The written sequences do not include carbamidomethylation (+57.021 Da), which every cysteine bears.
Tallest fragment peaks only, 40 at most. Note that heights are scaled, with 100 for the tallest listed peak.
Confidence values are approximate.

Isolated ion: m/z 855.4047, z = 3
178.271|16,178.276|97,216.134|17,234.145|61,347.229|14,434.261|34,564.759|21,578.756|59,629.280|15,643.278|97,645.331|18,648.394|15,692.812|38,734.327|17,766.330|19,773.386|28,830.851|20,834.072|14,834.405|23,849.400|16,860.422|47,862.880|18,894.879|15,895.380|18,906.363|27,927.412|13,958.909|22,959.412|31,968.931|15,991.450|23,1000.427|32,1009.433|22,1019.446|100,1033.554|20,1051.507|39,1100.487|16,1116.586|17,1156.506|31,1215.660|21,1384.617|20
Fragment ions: {"234.145": "y2 +SK", "347.229": "y3 +I", "434.261": "y4 +S", "648.394": "y6 +TI", "1033.554": "y9 +EQQ", "773.386": "y13^2", "906.363": "b8", "1019.446": "b9 +I", "1156.506": "b10 +H", "578.756": "b10^2", "643.278": "b11^2 +E", "1384.617": "b12 +V", "692.812": "b12^2", "766.330": "b13^2 +M(+15.99)", "830.851": "b14^2 +E", "894.879": "b15^2 +Q", "958.909": "b16^2 +Q", "1009.433": "b17^2 +T", "216.134": "y2-H2O", "1116.586": "y10-CH4SO", "1215.660": "y11-CH4SO", "1000.427": "b17-H2O^2", "1100.487": "b19-H2O^2", "991.450": "a9", "834.072": "p-CH4SO^3", "849.400": "p-H2O^3", "834.405": "p-CH4SO^3 13C", "895.380": "b15^2 13C", "959.412": "b16^2 13C"}
Sequence: MDESDRTAIHEVM(+15.99)EQQTISISK (prob. 99%)
Modified residues: oxidation on M13
Chemical formula: C104H174N30O41S2
Theoretical neutral mass: 2563.1894 Da
Intensity explained: 73%
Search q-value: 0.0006
From protein: DNA replication licensing factor MCM7 (MCM7, P38132)
Protein positions: 529-550
Taxon: Saccharomyces cerevisiae
Order taken from the database: M1-A8, S21-K22

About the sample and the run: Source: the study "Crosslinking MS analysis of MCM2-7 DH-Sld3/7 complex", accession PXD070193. The sample was sourced from Saccharomyces cerevisiae. Crosslinking mass spectrometry was used to check the 3D organisation of the phosphorylated MCM2-7 double hexamer bound to Sld3-Sld7, especially the flexible Sld3/7 regions, in support of cryo-EM models. A single BS3-crosslinked preparation was digested and fractionated by size exclusion chromatography, and each fraction was analysed by LC-MS/MS, with some fractions injected twice. The sample: run type: fraction series; material: purified MCM2-7 double hexamer-Sld3/Sld7 protein complex; treatment: BS3 crosslinking; dose: 5 mM BS3; extract: tryptic peptides, size exclusion enriched crosslinked peptides; fraction: SEC fraction 9. For digestion, trypsin was used. Recorded on Orbitrap Fusion Lumos.